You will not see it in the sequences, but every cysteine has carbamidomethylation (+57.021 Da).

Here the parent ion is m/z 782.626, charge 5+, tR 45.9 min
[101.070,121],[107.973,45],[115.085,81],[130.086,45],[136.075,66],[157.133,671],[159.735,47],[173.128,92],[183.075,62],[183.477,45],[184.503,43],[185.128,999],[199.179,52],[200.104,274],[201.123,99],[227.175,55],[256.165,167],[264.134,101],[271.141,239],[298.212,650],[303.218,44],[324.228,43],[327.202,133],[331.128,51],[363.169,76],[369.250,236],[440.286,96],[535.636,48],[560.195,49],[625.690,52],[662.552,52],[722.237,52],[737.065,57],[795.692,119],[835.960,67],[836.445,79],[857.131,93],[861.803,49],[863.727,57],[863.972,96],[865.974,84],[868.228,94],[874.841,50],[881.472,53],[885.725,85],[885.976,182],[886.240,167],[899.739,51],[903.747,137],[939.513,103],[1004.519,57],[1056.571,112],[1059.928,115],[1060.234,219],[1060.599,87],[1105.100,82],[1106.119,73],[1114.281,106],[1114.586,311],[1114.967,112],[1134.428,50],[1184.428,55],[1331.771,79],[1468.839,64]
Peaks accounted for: 303.22 [y2 +RK]; 865.97 [y14 2+]; 737.07 [y18 3+]; 185.13 [b2 +AL]; 298.21 [b3 +I]; 369.25 [b4 +A]; 440.29 [b5 +A]; 130.09 [y1-NH3]; 157.13 [a2]; 256.17 [internal IAA]; 271.14 [internal AAQ]; 363.17 [internal AQY]; 101.07 [Imm-Q]; 136.08 [Imm-Y]
Potential peptides:
1) ALIAAQYSGAQVRVLSAPPHFHFGQTNRTPEFLRK at M+1, probability 60%
2) another sequence or form, probability 40%

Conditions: Sampled organism(s): Homo sapiens. The sample was digested using trypsin. For these spectra the fragmentation method was HCD.